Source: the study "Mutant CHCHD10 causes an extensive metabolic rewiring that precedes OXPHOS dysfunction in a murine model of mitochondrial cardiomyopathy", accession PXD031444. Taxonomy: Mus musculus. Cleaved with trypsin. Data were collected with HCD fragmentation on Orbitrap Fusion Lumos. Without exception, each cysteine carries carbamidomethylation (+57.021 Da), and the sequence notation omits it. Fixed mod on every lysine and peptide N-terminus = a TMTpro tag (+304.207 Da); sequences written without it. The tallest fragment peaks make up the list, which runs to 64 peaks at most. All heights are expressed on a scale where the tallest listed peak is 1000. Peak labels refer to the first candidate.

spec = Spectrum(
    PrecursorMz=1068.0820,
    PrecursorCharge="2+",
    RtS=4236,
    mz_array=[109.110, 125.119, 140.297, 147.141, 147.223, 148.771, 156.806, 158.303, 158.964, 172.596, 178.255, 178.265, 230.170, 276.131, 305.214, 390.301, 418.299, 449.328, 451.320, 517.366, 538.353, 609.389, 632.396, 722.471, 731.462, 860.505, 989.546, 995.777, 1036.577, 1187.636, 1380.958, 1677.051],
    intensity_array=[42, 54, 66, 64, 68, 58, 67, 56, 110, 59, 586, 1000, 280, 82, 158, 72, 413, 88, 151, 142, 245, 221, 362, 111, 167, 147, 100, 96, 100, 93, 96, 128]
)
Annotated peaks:
* 451.320 = y1
* 538.353 = y2
* 609.389 = y3
* 722.471 = y4
* 418.299 = b1
* 517.366 = b2
* 632.396 = b3
* 731.462 = b4
* 860.505 = b5
* 989.546 = b6
* 390.301 = a1
* 305.214 = cleaved tag
Rank 1: LVDVEEM(ox)NYLASK (firm, 99%)
Mods: oxidation on M7
Elemental formula: C82[13C]14H157N17[15N]4O30S
Matched intensity: 42%
Backbone bonds with an ion: 10 of 12
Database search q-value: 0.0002
Protein match: Long-chain-fatty-acid--CoA ligase 1 (Acsl1, P41216)
Precursor neutral mass: 2134.149 Da